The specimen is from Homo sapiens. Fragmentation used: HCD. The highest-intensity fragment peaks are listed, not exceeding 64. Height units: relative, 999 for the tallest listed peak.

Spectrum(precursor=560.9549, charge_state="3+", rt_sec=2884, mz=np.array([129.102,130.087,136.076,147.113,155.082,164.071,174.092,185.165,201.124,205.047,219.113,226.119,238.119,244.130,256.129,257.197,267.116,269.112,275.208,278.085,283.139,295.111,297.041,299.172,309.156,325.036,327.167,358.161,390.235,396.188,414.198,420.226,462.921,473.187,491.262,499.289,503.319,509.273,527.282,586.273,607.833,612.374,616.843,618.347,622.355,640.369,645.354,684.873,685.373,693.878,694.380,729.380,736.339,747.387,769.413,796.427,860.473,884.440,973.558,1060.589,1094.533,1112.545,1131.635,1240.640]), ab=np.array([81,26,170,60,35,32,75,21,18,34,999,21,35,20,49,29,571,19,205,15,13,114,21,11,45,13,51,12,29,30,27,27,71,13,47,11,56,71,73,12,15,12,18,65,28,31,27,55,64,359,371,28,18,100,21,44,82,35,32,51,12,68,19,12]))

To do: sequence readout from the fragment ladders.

Precursor m/z 560.9549, charge 3+, neutral mass 1679.843 Da.

y series, C-terminal end first, starting from the mass of water plus a proton (19.018):
y1 147.113: +128.095 = K
y2 275.208: +128.095 = K
y3 390.235: +115.027 = D
y4 503.319: +113.084 = L/I
y5 618.347: +115.028 = D
y6 747.387: +129.040 = E
y7 860.473: +113.086 = L/I
y8 973.558: +113.085 = L/I
y9 1060.589: +87.031 = S
y10 1131.635: +71.046 = A
Remainder from the last y ion to MH+: 549.22 = residues not identified by this step

What the steps support is (549.22 Da)ASLLEDLDKK; they leave the rest open. Read L as L or I.

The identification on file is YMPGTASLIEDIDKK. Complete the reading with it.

YMPGT accounts for the 549.22 gap (calc. 549.226).
Calculated mass 1679.844 Da; observed 1679.843 Da.

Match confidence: 0.99
Peaks accounted for: y1-H2O (129.102), y1-NH3 (130.087), imm. Y (136.076), y1 (147.113), internal PG (155.082), internal SL (201.124), internal PGT-H2O (238.119), internal DK (244.130), internal PGT (256.129), y2-H2O (257.197), a2 (267.116), y2 (275.208), b2 (295.111), internal PGTA (327.167), internal IED (358.161), y3 (390.235), internal PGTAS (414.198), y13³⁺ (462.921), internal EDID (473.187), y4 (503.319), internal PGTASL (527.282), y11-H2O²⁺ (607.833), y11²⁺ (616.843), y5 (618.347), y12²⁺ (645.354), y13-H2O²⁺ (684.873), y13-H2O²⁺ M+1 (685.373), y13²⁺ (693.878), y13²⁺ M+1 (694.380), y6-H2O (729.380), y6 (747.387), y7 (860.473), y8 (973.558), y9 (1060.589), y10 (1131.635)